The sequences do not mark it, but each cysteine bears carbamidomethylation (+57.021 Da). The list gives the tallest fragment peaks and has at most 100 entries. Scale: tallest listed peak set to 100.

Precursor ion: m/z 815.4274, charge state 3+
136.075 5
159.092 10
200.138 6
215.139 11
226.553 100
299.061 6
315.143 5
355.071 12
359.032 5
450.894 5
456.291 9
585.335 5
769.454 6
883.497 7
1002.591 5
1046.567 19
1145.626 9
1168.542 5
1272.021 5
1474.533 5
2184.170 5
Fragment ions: 456.291 [y4], 585.335 [y5 +E], 769.454 [y7 +AL], 883.497 [y8 +N], 1046.567 [y9 +Y], 1145.626 [y10 +V], 1168.542 [b11-H2O], 215.139 [a2], 136.075 [imm. Y]
Leading candidate: ELSDDEKLGAQIVYNALEAPIR
Reliability: strong
Chemical formula: C107H174N28O37; Theoretical neutral mass: 2443.2595 Da; Error: +0.4 ppm; Intensity explained: 31%; Cleavages seen: 6 of 21; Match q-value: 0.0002; Order taken from the database: E1-I12, A16-L17, A19-R22

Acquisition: Sample organism: Fervidobacterium gondwanense DSM 13020. Protease: trypsin. The instrument was Orbitrap Exploris 480.